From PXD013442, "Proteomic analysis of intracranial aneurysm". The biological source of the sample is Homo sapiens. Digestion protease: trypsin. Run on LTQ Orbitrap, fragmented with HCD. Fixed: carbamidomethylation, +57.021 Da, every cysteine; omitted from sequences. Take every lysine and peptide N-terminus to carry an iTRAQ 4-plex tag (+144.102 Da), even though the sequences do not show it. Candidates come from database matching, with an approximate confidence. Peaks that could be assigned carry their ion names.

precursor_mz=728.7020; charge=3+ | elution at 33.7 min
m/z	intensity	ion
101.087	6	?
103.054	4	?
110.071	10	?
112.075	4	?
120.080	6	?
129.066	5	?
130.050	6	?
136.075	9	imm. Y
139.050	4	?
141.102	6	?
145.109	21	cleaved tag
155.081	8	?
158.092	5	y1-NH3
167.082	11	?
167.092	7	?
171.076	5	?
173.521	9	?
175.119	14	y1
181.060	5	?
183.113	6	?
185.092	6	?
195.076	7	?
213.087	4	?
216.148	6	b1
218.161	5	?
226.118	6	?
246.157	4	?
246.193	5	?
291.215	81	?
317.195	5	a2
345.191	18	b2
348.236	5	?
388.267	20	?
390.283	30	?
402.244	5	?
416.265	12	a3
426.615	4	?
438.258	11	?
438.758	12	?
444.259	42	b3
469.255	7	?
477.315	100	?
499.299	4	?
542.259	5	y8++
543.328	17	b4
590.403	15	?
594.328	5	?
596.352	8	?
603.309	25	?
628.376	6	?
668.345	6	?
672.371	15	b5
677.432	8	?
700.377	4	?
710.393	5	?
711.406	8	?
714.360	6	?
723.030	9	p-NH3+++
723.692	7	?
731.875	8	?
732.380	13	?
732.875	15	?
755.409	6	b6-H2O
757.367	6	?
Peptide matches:
1. AEVVETTQVYTEEETRR (prob. 0.90)
PTMs: only the fixed ones; Chemical formula: C89[13C]3H150N25[15N]O35; Precursor error: +0.6 ppm; Bond coverage: 7 of 16; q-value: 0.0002; Organism: Homo sapiens